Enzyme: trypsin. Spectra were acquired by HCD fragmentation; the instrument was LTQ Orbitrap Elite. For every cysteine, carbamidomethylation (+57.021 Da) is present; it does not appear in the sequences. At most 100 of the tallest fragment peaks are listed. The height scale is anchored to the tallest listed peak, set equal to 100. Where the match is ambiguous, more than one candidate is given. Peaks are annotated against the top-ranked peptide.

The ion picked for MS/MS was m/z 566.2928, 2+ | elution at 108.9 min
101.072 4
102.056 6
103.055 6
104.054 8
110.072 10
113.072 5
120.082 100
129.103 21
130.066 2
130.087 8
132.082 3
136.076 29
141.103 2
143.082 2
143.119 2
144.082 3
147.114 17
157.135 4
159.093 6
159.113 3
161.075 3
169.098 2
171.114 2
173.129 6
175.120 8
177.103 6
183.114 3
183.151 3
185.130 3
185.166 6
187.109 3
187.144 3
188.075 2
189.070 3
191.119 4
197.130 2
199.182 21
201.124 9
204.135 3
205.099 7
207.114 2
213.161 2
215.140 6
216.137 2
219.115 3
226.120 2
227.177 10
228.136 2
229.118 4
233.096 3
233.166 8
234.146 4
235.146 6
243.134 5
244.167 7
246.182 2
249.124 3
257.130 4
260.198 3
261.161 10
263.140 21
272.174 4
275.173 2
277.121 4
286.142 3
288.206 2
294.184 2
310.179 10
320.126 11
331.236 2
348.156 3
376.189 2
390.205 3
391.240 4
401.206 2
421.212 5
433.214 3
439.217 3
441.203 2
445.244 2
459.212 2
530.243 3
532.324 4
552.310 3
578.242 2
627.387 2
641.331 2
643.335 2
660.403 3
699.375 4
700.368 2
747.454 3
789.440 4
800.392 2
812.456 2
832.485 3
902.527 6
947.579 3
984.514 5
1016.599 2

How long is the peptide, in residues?
9 residues in total.

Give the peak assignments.
- 147.11: y1
- 310.18: y2
- 439.22: y3
- 552.31: y4
- 699.38: y5
- 812.46: y6
- 984.51: y8
- 205.10: b2
- 320.13: b3
- 433.21: b4
- 129.10: y1-H2O
- 130.09: y1-NH3
- 421.21: y3-H2O
- 177.10: a2
- 286.14: internal GDL
- 376.19: internal DLF
- 390.21: internal FIE
- 102.06: E immonium
- 120.08: F immonium
- 136.08: Y immonium

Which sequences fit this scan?
FGDLFIEYK
Probability correct: 99%
Alternative assignments: none close

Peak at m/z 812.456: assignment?
At m/z 812.456 the ion is y6, which denotes the last 6 residues (LFIEYK), charge 1+.

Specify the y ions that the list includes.
y1, y2, y3, y4, y5, y6 and y8.